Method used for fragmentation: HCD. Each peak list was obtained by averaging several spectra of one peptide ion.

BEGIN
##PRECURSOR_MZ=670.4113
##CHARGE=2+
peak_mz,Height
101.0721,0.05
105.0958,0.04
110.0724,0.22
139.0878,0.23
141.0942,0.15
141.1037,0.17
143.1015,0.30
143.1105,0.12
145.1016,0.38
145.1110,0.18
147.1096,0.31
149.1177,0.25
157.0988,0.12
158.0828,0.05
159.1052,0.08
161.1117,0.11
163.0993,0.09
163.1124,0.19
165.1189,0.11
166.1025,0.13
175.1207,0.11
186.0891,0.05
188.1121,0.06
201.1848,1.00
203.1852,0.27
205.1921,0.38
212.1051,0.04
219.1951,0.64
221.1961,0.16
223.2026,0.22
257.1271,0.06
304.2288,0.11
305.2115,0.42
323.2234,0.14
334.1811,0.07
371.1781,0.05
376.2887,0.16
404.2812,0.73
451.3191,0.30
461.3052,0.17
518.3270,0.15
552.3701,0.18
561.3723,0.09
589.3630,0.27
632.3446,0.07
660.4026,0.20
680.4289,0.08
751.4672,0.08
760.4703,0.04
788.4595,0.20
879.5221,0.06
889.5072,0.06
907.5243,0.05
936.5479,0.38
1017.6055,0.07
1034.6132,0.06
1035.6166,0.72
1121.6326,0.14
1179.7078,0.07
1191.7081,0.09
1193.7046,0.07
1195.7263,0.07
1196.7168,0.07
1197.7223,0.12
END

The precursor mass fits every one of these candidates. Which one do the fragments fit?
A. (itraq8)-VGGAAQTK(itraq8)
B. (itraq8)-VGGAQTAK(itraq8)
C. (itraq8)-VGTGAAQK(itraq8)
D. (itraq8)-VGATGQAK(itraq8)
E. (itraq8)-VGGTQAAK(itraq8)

It is A, (itraq8)-VGGAAQTK(itraq8). Counting the matched b and y ions gives 13 for A, 9 for B, 6 for C, 6 for D and 7 for E.

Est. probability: 99%
Identified fragments: b1 at 404.28 | intact tag at 305.21 | y7 at 936.55 | y1 at 451.32 | b4 at 589.36 | b5 at 660.40 | b6 at 788.46 | y2 at 552.37 | b2 at 461.31 | a1 at 376.29 | b3 at 518.33 | a4 at 561.37 | y4 at 751.47 | y3 at 680.43 | b7 at 889.51 | y6 at 879.52 | GGAA internal at 257.13 | GGA internal at 186.09 | immonium Q at 101.07 | a6 at 760.47